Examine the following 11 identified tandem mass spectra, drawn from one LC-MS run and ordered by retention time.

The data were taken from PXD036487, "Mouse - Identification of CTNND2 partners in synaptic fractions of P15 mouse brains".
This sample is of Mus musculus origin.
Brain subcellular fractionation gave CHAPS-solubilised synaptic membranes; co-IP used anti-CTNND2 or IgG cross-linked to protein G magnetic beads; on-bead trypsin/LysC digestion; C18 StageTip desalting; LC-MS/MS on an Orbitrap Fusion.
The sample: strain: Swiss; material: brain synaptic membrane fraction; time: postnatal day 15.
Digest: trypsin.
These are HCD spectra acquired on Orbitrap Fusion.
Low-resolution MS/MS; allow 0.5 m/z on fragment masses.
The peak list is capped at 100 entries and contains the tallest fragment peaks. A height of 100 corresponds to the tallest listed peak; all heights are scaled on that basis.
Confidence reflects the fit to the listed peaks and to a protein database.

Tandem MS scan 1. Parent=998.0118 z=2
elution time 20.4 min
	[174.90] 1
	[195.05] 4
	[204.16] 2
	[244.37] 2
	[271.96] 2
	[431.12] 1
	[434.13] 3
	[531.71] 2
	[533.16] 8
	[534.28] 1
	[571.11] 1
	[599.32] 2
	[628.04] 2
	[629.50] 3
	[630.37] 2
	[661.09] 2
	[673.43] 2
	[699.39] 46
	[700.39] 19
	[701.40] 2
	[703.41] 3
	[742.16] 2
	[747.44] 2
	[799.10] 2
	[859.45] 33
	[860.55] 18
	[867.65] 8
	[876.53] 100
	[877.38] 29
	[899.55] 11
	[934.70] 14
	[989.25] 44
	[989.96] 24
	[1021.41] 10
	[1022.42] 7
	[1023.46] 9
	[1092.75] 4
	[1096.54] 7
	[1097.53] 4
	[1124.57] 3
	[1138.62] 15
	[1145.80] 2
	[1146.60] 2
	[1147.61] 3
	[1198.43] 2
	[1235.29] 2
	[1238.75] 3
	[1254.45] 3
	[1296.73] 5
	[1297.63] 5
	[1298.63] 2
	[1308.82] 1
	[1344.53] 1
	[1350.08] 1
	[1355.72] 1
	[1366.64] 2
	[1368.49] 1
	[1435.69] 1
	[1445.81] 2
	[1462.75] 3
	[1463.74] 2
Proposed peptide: GHPAAVPGPDVPRDRNDPK [highly likely]
PTMs: none
From protein: Melanoma-associated antigen E1 (Magee1, Q6PCZ4)
Protein positions: 25-43
Neutral mass: 1994.009 Da
Stretches of unproven order: G1-H2, P3-A5, P7-D10, V11-D14, R15-D17, P18-K19
Ions assigned: y5 = 629.50; y9 = 1096.54; y13 = 1462.75; b2 = 195.05; b5 = 434.13; b6 = 533.16; b10 = 899.55; b14 = 1366.64; b17^2 = 876.53; precursor-H2O^2 = 989.25; precursor-NH3^2 = 989.96; b6+i = 534.28; y9+i = 1097.53; y13+i = 1463.74

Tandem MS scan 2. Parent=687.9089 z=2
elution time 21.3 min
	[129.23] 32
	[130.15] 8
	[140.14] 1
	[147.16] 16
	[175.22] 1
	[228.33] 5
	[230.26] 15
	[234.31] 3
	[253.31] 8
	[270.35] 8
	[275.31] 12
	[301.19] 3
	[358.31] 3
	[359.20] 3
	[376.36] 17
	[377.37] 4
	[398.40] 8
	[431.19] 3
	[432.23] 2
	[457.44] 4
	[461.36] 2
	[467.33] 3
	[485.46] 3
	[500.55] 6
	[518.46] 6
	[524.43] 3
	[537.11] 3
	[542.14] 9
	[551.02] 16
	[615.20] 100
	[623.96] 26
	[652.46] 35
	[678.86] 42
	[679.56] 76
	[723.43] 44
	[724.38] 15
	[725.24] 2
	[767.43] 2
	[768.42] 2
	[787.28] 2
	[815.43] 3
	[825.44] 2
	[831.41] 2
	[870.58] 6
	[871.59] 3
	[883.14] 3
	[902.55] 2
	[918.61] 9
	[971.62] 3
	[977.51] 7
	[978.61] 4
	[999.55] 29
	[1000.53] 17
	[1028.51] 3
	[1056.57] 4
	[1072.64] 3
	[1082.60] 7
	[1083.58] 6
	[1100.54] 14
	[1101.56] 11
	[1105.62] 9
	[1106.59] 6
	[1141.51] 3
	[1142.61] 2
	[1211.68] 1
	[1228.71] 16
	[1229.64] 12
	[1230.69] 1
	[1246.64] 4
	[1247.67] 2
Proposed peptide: LRKPLDFETKK [almost certain]
PTMs: none
From protein: Cadherin-8 (Cdh8, P97291)
Protein positions: 339-349
Neutral mass: 1373.803 Da
Stretches of unproven order: L1-R2, P4-L5
Ions assigned: y1 = 147.16; y2 = 275.31; y3 = 376.36; y5 = 652.46; y6 = 767.43; y8 = 977.51; y9 = 1105.62; b2 = 270.35; b3 = 398.40; b6 = 723.43; b7 = 870.58; b8 = 999.55; b9 = 1100.54; b9^2 = 551.02; b10 = 1228.71; b10^2 = 615.20; y1-H2O = 129.23; y3-H2O = 358.31; y3-NH3 = 359.20; b2-NH3 = 253.31; b9-H2O = 1082.60; b10-NH3 = 1211.68; a4 = 467.33; a8 = 971.62; a9 = 1072.64; precursor-H2O^2 = 678.86; y3+i = 377.37; b6+i = 724.38; b7+i = 871.59; y8+i = 978.61; b8+i = 1000.53; b9+i = 1101.56; y9+i = 1106.59; b10+i = 1229.64

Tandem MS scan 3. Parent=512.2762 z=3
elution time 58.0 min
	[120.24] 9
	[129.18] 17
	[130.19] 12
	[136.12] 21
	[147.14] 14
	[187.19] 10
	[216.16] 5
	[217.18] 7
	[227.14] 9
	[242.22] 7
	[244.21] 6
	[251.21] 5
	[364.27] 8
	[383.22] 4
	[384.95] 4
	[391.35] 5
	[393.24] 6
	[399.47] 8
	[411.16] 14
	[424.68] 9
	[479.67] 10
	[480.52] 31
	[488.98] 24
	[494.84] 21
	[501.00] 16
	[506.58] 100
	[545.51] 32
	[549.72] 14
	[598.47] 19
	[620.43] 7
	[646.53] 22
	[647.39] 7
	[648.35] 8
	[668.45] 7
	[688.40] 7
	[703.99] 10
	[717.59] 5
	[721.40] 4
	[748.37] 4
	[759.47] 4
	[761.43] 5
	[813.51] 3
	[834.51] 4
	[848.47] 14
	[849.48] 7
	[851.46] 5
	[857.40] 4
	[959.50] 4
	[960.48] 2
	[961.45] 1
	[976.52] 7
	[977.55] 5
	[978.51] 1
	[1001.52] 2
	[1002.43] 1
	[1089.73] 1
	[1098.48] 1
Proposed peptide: QDTTIQSLKEMLK [almost certain]
PTMs: none
From protein: Myomegalin (Pde4dip, Q80YT7)
Protein positions: 279-291
Neutral mass: 1533.807 Da
Stretches of unproven order: K9-E10, M11-L12
Ions assigned: y1 = 147.14; y3 = 391.35; y5 = 648.35; y6 = 761.43; y7 = 848.47; y7^2 = 424.68; y8 = 976.52; y8^2 = 488.98; y9 = 1089.73; y9^2 = 545.51; y11^2 = 646.53; y12^2 = 703.99; b2 = 244.21; y1-H2O = 129.18; y2-H2O = 242.22; y8-NH3 = 959.50; y8-H2O^2 = 479.67; b2-NH3 = 227.14; a2 = 216.16; precursor-H2O^3 = 506.58; y7+i = 849.48; y8-NH3+i = 960.48; y8+i = 977.55

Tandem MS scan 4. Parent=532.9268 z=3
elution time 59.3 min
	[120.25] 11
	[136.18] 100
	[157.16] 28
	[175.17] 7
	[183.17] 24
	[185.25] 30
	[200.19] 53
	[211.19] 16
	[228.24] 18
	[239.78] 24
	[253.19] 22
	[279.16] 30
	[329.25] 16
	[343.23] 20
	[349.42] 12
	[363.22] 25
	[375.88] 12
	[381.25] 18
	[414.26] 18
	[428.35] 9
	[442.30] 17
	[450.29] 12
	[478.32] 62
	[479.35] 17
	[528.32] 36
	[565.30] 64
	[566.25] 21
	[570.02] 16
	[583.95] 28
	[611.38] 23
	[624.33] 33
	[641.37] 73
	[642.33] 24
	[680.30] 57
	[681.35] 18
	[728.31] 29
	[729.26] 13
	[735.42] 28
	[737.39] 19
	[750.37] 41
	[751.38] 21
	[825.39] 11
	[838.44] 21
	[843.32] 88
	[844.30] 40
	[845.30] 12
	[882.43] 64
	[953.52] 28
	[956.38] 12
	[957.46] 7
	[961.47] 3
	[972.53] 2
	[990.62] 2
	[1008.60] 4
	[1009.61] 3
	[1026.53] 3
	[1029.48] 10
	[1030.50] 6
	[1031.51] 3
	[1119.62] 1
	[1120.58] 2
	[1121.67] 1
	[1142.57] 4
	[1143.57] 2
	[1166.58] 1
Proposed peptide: AQVDNLLYDSPGAHP [almost certain]
PTMs: none
From protein: Spermatogenesis-associated protein 2-like protein (Spata2l, Q8BNN1)
Protein positions: 412-426
Neutral mass: 1595.759 Da
Stretches of unproven order: A1-Q2, V3-D4, G12-A13, H14-P15
Ions assigned: y2 = 253.19; y4 = 381.25; y5 = 478.32; y5^2 = 239.78; y6 = 565.30; y7 = 680.30; y8 = 843.32; y9 = 956.38; b2 = 200.19; b4 = 414.26; b5 = 528.32; b6 = 641.37; b10 = 1119.62; y4-H2O = 363.22; y8-H2O = 825.39; b2-NH3 = 183.17; b6-NH3 = 624.33; b7-NH3 = 737.39; b8-H2O^2 = 450.29; immonium Y = 136.18; y5+i = 479.35; y6+i = 566.25; b6+i = 642.33; y7+i = 681.35; y8+i = 844.30; y9+i = 957.46

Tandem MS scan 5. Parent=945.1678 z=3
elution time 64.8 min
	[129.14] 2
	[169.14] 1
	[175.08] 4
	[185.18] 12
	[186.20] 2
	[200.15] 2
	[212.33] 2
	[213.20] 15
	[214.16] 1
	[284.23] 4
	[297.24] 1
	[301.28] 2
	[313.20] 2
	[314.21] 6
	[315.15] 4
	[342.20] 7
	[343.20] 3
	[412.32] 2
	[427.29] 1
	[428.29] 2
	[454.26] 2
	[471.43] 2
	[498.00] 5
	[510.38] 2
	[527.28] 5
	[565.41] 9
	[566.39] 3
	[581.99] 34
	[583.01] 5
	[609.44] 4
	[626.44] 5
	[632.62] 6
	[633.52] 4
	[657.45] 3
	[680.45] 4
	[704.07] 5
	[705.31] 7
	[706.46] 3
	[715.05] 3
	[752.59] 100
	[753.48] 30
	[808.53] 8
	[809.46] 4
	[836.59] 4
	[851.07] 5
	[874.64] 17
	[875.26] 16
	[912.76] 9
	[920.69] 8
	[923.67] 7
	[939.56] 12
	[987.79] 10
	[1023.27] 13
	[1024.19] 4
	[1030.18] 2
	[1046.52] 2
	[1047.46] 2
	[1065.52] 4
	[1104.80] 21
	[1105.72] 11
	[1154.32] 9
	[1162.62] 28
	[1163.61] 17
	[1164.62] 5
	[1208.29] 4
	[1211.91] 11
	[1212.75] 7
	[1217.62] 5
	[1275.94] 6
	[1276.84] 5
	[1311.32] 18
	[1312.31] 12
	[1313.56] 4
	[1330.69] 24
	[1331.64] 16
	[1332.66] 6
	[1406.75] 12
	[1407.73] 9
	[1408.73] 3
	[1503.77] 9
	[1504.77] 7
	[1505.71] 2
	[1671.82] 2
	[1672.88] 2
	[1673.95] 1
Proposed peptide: VLAQDVYAKDNLPPFPASVKDGYAVR [almost certain]
PTMs: none
From protein: Gephyrin (Gphn, Q8BUV3)
Protein positions: 387-412
Neutral mass: 2832.482 Da
Stretches of unproven order: V1-L2, D10-N11, P14-F15, S18-V19, G22-V25
Ions assigned: y1 = 175.08; y5 = 565.41; y6 = 680.45; y7 = 808.53; y9^2 = 498.00; y10 = 1065.52; y11 = 1162.62; y11^2 = 581.99; y13 = 1406.75; y13^2 = 704.07; y14 = 1503.77; y14^2 = 752.59; y17^2 = 923.67; y18^2 = 987.79; y19^2 = 1023.27; y20^2 = 1104.80; y21^2 = 1154.32; y22^2 = 1211.91; y23^2 = 1275.94; y24^2 = 1311.32; y24^3 = 874.64; b2 = 213.20; b3 = 284.23; b4 = 412.32; b5 = 527.28; b6 = 626.44; b11 = 1217.62; b12 = 1330.69; b15 = 1671.82; b15^2 = 836.59; b17^2 = 920.69; a2 = 185.18; precursor-H2O^3 = 939.56; y5+i = 566.39; y7+i = 809.46; b12+i = 1331.64; y13+i = 1407.73; y14+i = 1504.77; b15+i = 1672.88

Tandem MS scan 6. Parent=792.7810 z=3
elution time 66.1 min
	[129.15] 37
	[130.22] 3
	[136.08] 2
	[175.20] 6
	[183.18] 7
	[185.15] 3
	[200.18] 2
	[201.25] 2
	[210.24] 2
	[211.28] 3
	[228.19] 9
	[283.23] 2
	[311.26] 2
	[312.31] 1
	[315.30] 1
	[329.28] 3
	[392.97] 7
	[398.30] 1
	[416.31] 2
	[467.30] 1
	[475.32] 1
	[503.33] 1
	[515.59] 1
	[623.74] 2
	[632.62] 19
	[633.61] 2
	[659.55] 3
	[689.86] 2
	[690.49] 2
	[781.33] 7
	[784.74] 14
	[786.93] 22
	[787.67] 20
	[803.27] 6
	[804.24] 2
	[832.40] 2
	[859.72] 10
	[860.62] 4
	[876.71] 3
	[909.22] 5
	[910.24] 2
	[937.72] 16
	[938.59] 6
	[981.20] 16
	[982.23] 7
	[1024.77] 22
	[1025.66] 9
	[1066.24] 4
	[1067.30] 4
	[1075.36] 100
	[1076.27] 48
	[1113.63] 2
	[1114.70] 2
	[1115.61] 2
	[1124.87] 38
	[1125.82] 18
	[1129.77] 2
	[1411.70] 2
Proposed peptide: KVTSSGVLLLDNYSDRIQVLR [almost certain]
PTMs: none
From protein: 3',5'-cyclic-AMP phosphodiesterase 4A (Pde4a, O89084)
Protein positions: 550-570
Neutral mass: 2375.321 Da
Stretches of unproven order: L9-D11, N12-D15, R16-L20
Ions assigned: y1 = 175.20; y6 = 784.74; y6^2 = 392.97; y10^2 = 632.62; y13^2 = 803.27; y14^2 = 859.72; y15^2 = 909.22; y16^2 = 937.72; y17^2 = 981.20; y18^2 = 1024.77; y19^2 = 1075.36; y20^2 = 1124.87; b2 = 228.19; b3 = 329.28; b4 = 416.31; b5 = 503.33; b7 = 659.55; b11 = 1113.63; y19-H2O^2 = 1066.24; y20-H2O^2 = 1115.61; b2-NH3 = 211.28; precursor-H2O^3 = 786.93

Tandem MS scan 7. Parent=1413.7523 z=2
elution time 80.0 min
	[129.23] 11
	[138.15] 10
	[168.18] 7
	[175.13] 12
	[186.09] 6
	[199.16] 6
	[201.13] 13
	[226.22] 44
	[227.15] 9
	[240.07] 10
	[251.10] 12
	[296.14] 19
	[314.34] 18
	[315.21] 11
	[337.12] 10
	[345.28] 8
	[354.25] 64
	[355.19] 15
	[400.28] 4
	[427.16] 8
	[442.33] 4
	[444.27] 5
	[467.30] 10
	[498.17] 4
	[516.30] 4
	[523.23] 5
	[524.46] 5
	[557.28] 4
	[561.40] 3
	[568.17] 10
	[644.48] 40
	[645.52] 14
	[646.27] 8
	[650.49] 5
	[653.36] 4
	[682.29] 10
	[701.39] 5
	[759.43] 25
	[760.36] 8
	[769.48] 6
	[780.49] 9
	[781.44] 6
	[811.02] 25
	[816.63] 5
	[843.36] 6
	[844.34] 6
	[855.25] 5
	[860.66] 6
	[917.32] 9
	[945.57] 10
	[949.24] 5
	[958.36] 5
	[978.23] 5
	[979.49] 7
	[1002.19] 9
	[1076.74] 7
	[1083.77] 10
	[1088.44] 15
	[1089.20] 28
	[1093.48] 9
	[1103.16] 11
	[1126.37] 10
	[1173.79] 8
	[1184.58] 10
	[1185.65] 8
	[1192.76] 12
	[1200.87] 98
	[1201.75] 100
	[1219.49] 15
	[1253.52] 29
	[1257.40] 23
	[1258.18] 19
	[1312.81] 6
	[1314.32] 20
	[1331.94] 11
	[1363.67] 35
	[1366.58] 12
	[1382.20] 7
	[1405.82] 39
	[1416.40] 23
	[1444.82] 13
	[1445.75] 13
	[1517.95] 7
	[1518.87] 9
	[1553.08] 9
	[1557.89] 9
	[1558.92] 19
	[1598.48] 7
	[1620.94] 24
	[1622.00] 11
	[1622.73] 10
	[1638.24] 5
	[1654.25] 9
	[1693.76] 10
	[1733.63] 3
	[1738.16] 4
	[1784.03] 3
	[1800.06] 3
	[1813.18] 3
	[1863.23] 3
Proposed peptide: ISILPQKPYNDIGIGQSQDDSIVGLR [almost certain]
PTMs: none
From protein: Rap guanine nucleotide exchange factor 2 (Rapgef2, Q8CHG7)
Protein positions: 542-567
Neutral mass: 2825.490 Da
Stretches of unproven order: I1-S2, P8-D11, G13-I14, G15-Q16, S17-D19, G24-L25
Ions assigned: y1 = 175.13; y3 = 345.28; y4 = 444.27; y5 = 557.28; y6 = 644.48; y7 = 759.43; y14 = 1444.82; y15 = 1557.89; y20^2 = 1088.44; y22^2 = 1200.87; y23^2 = 1257.40; b2 = 201.13; b3 = 314.34; b5 = 524.46; b7 = 780.49; b14 = 1553.08; b16 = 1738.16; b3-H2O = 296.14; b8-NH3 = 860.66; y6+i = 645.52; y7+i = 760.36; b7+i = 781.44; y14+i = 1445.75

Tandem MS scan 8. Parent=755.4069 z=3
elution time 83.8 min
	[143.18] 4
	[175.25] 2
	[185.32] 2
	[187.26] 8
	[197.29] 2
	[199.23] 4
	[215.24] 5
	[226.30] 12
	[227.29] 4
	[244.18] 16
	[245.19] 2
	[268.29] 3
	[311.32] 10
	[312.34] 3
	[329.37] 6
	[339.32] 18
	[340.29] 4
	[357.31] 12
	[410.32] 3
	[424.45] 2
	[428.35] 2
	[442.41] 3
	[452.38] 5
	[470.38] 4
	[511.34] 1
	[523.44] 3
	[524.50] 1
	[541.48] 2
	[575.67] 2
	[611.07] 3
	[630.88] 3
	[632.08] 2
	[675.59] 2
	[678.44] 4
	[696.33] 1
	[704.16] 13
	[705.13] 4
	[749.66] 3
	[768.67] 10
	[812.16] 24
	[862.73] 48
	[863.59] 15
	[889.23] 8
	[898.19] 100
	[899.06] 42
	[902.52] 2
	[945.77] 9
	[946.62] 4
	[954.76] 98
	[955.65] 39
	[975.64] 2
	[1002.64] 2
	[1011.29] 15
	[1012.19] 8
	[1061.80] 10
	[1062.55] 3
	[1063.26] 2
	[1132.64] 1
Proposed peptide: AATIIATSEGSLWGLDRVTFR [almost certain]
PTMs: none
From protein: cAMP-dependent protein kinase type II-alpha regulatory subunit (Prkar2a, P12367)
Protein positions: 215-235
Neutral mass: 2263.199 Da
Stretches of unproven order: G10-D16, R17-F20
Ions assigned: y1 = 175.25; y5 = 678.44; y12^2 = 704.16; y13^2 = 768.67; y14^2 = 812.16; y15^2 = 862.73; y16^2 = 898.19; y17^2 = 954.76; y18^2 = 1011.29; y19^2 = 1061.80; b2 = 143.18; b3 = 244.18; b4 = 357.31; b5 = 470.38; y16-H2O^2 = 889.23; b3-H2O = 226.30; b4-H2O = 339.32; b5-H2O = 452.38; b6-H2O = 523.44; precursor-H2O^3 = 749.66; b6-H2O+i = 524.50

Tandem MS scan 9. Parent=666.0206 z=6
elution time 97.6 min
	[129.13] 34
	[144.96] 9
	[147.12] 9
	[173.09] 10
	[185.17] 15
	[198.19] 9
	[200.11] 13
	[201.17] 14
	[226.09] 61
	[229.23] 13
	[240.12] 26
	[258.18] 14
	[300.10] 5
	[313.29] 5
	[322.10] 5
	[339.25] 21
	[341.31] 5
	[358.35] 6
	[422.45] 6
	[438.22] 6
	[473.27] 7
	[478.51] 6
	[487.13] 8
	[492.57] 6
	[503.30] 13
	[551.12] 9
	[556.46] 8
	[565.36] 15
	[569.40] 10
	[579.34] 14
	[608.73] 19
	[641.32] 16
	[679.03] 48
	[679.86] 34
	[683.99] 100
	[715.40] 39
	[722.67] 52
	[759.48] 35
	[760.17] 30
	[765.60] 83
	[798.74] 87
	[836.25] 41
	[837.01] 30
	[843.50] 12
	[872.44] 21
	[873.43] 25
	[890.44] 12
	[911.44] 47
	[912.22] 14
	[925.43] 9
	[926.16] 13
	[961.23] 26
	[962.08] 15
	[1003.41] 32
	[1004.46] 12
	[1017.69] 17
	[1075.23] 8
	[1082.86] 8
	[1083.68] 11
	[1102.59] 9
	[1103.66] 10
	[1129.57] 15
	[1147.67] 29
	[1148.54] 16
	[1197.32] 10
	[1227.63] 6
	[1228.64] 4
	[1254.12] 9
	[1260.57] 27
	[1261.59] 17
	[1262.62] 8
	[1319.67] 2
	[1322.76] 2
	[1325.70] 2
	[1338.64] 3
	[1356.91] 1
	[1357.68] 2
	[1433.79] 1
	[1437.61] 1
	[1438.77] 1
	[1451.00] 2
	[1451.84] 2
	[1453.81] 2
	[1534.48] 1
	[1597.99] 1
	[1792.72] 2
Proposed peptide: GSIMLDREASSLPQLVEMIADHQIETGLLKPDLKDK [almost certain]
PTMs: none
From protein: Electrogenic sodium bicarbonate cotransporter 1 (Slc4a4, O88343)
Protein positions: 168-203
Neutral mass: 3990.080 Da
Stretches of unproven order: G1-S2, M4-A9, S10-L12, D21-H22, Q23-E25, T26-L29, P31-D32, L33-D35
Ions assigned: y1 = 147.12; y4 = 503.30; y6 = 715.40; y6^2 = 358.35; y7 = 843.50; y7^2 = 422.45; y11 = 1227.63; y14 = 1597.99; y16^2 = 925.43; y17^2 = 961.23; y18^2 = 1017.69; y19^3 = 722.67; y20^3 = 765.60; y21^2 = 1197.32; y22^2 = 1254.12; y22^3 = 836.25; y24^3 = 911.44; b2 = 144.96; b3 = 258.18; b9^2 = 487.13; b12 = 1260.57; b13 = 1357.68; y1-H2O = 129.13; y12-H2O = 1338.64; b3-H2O = 240.12; y18^3 or y12^2 = 679.03; y21^3 or b22^3 = 798.74; y20^2 or b11 = 1147.67; y11+i = 1228.64

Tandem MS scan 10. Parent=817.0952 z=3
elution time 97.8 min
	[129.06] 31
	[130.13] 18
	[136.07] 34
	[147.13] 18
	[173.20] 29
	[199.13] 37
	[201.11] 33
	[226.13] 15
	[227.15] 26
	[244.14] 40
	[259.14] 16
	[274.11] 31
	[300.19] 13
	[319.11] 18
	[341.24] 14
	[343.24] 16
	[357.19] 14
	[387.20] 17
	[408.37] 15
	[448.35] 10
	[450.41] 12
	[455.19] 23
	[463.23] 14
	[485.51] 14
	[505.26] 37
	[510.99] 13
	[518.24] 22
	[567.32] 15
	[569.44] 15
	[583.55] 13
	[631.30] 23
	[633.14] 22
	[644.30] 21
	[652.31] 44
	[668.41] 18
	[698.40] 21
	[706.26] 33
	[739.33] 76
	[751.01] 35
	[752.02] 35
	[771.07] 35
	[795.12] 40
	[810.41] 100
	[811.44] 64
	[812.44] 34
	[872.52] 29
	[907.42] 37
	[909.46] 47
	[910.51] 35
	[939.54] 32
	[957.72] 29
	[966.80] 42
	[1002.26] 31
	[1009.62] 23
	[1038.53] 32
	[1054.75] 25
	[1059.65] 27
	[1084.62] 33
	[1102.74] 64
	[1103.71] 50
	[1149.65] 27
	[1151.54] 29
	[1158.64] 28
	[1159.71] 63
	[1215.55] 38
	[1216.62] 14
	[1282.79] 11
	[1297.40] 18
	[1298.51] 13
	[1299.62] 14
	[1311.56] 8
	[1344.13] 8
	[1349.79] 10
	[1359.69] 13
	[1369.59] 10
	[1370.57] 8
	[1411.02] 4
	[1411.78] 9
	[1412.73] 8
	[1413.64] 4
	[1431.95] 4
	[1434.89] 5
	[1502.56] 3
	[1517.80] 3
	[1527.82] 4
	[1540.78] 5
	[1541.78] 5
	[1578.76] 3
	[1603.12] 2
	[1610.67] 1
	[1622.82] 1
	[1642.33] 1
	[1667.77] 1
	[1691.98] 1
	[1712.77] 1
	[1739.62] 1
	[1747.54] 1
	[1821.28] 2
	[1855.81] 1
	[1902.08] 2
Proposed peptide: SGELMIKLPLTVEEVASFGEGSR [almost certain]
PTMs: none
From protein: FYVE and coiled-coil domain-containing protein 1 (Fyco1, Q8VDC1)
Protein positions: 1302-1324
Neutral mass: 2448.264 Da
Stretches of unproven order: S1-E3, K7-L8, L10-V12, G21-R23
Ions assigned: y3 = 319.11; y4 = 448.35; y5 = 505.26; y6 = 652.31; y7 = 739.33; y8 = 810.41; y9 = 909.46; y9^2 = 455.19; y10 = 1038.53; y18^2 = 966.80; b3 = 274.11; b4 = 387.20; b5 = 518.24; b6 = 631.30; b8 = 872.52; b9^2 = 485.51; b12 = 1282.79; b13 = 1411.78; b13^2 = 706.26; b14 = 1540.78; b14^2 = 771.07; y2-H2O = 244.14; y18-H2O^2 = 957.72; b11-H2O^2 = 583.55; y8+i = 811.44; b13+i = 1412.73; b14+i = 1541.78

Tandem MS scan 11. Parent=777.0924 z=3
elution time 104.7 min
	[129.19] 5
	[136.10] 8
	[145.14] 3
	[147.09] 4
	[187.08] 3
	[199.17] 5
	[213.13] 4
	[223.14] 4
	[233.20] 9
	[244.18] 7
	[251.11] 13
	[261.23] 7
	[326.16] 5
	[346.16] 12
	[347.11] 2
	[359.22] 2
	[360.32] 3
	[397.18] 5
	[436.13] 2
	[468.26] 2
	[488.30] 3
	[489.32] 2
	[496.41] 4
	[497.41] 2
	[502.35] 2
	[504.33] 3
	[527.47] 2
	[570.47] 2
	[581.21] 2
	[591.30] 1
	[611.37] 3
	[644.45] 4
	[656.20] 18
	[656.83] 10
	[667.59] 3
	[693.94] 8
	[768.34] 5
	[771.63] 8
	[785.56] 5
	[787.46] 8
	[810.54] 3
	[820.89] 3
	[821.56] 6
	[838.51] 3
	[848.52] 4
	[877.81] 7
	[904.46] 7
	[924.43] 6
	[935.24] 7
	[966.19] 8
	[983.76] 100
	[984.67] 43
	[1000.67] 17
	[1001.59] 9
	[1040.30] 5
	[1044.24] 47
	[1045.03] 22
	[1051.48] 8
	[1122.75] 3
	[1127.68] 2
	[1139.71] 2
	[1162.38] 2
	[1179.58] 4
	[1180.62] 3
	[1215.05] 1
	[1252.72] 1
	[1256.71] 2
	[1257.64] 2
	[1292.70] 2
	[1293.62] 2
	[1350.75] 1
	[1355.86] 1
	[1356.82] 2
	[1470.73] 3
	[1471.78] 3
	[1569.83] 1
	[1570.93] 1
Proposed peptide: YSIPDLAVDVEQVIGLEKVNK [almost certain]
PTMs: none
From protein: Rap guanine nucleotide exchange factor 2 (Rapgef2, Q8CHG7)
Protein positions: 500-520
Neutral mass: 2328.255 Da
Stretches of unproven order: Y1-S2, Q12-I14, G15-E17
Ions assigned: y1 = 147.09; y2 = 261.23; y3 = 360.32; y4 = 488.30; y7 = 787.46; y10 = 1127.68; y11 = 1256.71; y12 = 1355.86; y13 = 1470.73; y14 = 1569.83; y14^2 = 785.56; y15^2 = 820.89; y16^2 = 877.81; y17^2 = 935.24; y18^2 = 983.76; y18^3 = 656.20; y19^2 = 1040.30; y19^3 = 693.94; b2 = 251.11; y1-H2O = 129.19; y2-NH3 = 244.18; b2-H2O = 233.20; b3-H2O = 346.16; b12-H2O^2 = 656.83; a2 = 223.14; y11+i = 1257.64; y13+i = 1471.78; y14+i = 1570.93